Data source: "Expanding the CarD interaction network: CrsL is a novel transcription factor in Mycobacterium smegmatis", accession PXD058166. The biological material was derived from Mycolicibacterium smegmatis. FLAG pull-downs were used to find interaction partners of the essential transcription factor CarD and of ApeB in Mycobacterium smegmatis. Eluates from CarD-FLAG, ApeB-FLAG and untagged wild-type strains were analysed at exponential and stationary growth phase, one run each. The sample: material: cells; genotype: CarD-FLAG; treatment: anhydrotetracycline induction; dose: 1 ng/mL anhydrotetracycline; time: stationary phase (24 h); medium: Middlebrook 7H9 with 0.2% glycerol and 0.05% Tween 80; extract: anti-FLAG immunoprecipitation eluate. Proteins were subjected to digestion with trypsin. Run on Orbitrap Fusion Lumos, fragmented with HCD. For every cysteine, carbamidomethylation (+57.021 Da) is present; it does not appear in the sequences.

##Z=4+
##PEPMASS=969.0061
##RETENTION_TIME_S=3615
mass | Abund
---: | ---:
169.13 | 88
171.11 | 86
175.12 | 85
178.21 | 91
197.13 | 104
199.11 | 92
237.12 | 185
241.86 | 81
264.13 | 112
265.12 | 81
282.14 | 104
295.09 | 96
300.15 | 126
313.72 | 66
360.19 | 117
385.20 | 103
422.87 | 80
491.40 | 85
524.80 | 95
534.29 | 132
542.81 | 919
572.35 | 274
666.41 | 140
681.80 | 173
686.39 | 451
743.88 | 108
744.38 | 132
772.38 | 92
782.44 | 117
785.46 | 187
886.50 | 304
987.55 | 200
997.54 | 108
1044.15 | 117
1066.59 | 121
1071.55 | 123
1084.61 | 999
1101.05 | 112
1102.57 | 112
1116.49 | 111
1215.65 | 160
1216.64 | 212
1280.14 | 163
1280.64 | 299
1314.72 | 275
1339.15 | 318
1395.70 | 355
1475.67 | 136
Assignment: TYLGVDPVKELVPVYPTCHYVMGGIPTTVNGQVLR, probability 90%
PTMs: only the fixed ones; Formula: C176H278N44O50S2; Calculated mass: 3872.0005 Da; Error: -1.3 ppm; Bonds covered: 12 of 34; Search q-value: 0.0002; Protein match: Succinate dehydrogenase flavoprotein subunit (sdhA, I7FYK4); Residues: 336-370; Order not fixed by the main ion series: T1-Y2, L3-V5, D6-E10, P13-I25, G31-L34
Interpreted peaks: 1084.61 = y10 | 542.81 = y10++ | 686.39 = y6 | 886.50 = y8 | 1280.64 = y23++ iso1 | 1314.72 = b12 | 572.35 = y5 | 987.55 = y9 | 785.46 = y7 | 237.12 = a2 | 1280.14 = y23++ | 1215.65 = b11 | 666.41 = internal PVKELV | 534.29 = b5 | 300.15 = internal PTT | 1066.59 = y10-H2O | 360.19 = b3-H2O | 1102.57 = b10 | 197.13 = internal PV | 282.14 = internal PTT-H2O | 385.20 = internal LGVD | 199.11 = internal PT | 169.13 = internal PV-CO | 171.11 = internal LG | 175.12 = y1 | 265.12 = b2